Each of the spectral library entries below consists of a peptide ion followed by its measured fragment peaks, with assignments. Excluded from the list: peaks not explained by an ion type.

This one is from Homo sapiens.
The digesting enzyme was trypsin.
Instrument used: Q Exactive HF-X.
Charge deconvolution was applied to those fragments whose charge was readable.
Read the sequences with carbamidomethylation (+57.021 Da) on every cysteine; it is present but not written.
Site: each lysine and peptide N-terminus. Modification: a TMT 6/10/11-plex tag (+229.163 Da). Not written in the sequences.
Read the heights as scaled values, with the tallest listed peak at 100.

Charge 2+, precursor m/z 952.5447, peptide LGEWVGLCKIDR
133.043:4% <immonium C(cam)>
175.119:34% <y1>
230.171:54% <whole tag>
315.260:13% <a1>
343.255:15% <b1>
400.277:7% <b2>
501.324:7% <a3>
529.319:20% <b3>
687.404:5% <a4>
715.399:11% <b4>
786.473:3% <a5>
814.464:6% <b5>
871.490:3% <b6>
1073.601:3% <y7-NH3>
1090.627:11% <y7>
1189.697:6% <y8>
1375.777:11% <y9>
1501.865:3% <b9>
1561.839:11% <y11>
1729.975:16% <b11>
1904.089:100% <precursor>
Assignment confidence: very strong

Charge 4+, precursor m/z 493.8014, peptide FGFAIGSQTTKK
101.071:8% <immonium Q>
117.066:2% <int GS-CO>
120.081:13% <immonium F>
145.061:3% <int GS>
171.113:2% <int IG>
216.099:3% <int SQ>
230.171:40% <whole tag>
349.245:4% <a1>
376.277:22% <y1>
377.239:7% <b1>
434.261:33% <b2>
523.343:2% <y5-H2O²⁺>
553.335:33% <a3>
581.330:83% <b3>
624.372:22% <a4>
652.367:100% <b4>
733.535:16% <y2>
737.456:4% <a5>
765.452:7% <b5>
822.474:6% <b6>
834.583:30% <y3>
917.621:5% <y4-H2O>
935.631:64% <y4>
1045.678:3% <y5-H2O>
1046.663:16% <y5-NH3>
1063.690:16% <y5>
1132.712:6% <y6-H2O>
1150.723:16% <y6>
1189.732:29% <y7-H2O>
1207.744:61% <y7>
1320.830:3% <y8>
Assignment confidence: very strong

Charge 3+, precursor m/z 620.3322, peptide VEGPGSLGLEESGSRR
102.055:8% <immonium E>
112.087:15% <immonium R-NH3>
158.093:9% <y1-NH3>
175.120:67% <y1>
230.171:100% <whole tag>
301.245:18% <a1>
329.240:21% <b1>
458.283:20% <b2>
515.304:28% <b3>
545.281:13% <y5-NH3>
562.307:25% <y5>
669.380:24% <b5>
674.322:8% <y6-NH3>
691.350:15% <y6>
728.417:15% <a6>
738.401:21% <b6-H2O>
756.412:38% <b6>
803.367:11% <y7-NH3>
820.393:7% <y7>
869.497:5% <b7>
926.518:12% <b8>
Assignment confidence: very strong

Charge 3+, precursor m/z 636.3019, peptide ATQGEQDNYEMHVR
101.071:35% <immonium Q>
102.055:46% <immonium E>
110.072:63% <immonium H>
112.087:7% <immonium R-NH3>
136.076:69% <immonium Y>
158.093:8% <y1-NH3>
159.077:8% <int GE-CO>
175.120:75% <y1>
187.072:18% <int GE>
206.127:11% <y3²⁺>
209.140:7% <int HV-CO>
230.078:6% <int DN>
230.171:54% <whole tag>
237.135:10% <int HV>
244.094:11% <int QD>
269.108:15% <int MH>
273.213:11% <a1>
274.188:33% <y2>
301.208:41% <b1>
368.176:7% <int MHV>
374.261:9% <a2>
380.140:8% <int EMH-H2O>
384.246:15% <b2-H2O>
394.221:18% <y3-NH3>
398.150:8% <int EMH>
402.256:60% <b2>
411.248:43% <y3>
502.321:22% <a3>
512.306:22% <b3-H2O>
525.261:6% <y4-NH3>
530.315:83% <b3>
542.288:71% <y4>
559.342:7% <a4>
570.311:16% <b4-NH3>
587.337:100% <b4>
653.319:19% <y5-H2O>
671.330:56% <y5>
688.385:37% <a5>
699.354:7% <b5-NH3>
716.380:79% <b5>
834.396:15% <y6>
844.440:10% <b6>
948.439:12% <y7>
959.468:9% <b7>
1046.443:11% <y8-NH3>
1063.467:27% <y8>
1073.513:9% <b8>
1191.524:6% <y9>
Assignment confidence: very strong